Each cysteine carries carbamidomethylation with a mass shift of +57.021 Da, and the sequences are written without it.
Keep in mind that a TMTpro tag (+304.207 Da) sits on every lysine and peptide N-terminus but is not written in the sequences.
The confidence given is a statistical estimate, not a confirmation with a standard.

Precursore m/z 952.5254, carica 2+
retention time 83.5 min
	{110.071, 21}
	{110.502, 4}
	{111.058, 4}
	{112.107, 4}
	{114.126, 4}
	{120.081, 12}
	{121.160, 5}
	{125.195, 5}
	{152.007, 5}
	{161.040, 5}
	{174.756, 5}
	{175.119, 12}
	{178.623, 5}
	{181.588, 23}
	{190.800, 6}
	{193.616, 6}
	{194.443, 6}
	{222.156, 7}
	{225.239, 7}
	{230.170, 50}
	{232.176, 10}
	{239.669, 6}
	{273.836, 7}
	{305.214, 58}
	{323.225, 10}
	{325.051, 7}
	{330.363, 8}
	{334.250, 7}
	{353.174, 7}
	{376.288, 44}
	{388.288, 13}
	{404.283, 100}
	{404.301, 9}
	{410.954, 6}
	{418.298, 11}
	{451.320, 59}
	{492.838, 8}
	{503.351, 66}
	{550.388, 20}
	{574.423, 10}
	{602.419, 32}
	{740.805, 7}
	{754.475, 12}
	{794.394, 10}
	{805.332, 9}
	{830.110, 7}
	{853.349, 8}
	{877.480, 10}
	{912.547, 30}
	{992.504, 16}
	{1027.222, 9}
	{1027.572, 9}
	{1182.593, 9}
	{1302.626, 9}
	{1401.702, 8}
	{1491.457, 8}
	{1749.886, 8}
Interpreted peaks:
imm. F 120.081
tag ion 305.214
a1 376.288
b1 404.283
y1 451.320
b2 503.351
y2 550.388
a3 574.423
b3 602.419
y4 754.475
b5 877.480
y6 912.547
b6 992.504
y7 1027.572
y9 1302.626
y10 1401.702
Best candidate: VVVCDN[Deamidated]GTGFVK (confident)
Molecular formula: C72[13C]14H140N16[15N]4O25S
Precursor error: -0.4 ppm
Cleavages seen: 8 of 11
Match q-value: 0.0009

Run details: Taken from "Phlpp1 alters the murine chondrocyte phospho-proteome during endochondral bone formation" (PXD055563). Sample origin: Mus musculus. Recorded for this sample: material: chondrocytes; extract: total protein (unenriched); fraction: 06. The proteins had been digested by trypsin. MS instrument: Orbitrap Fusion Lumos.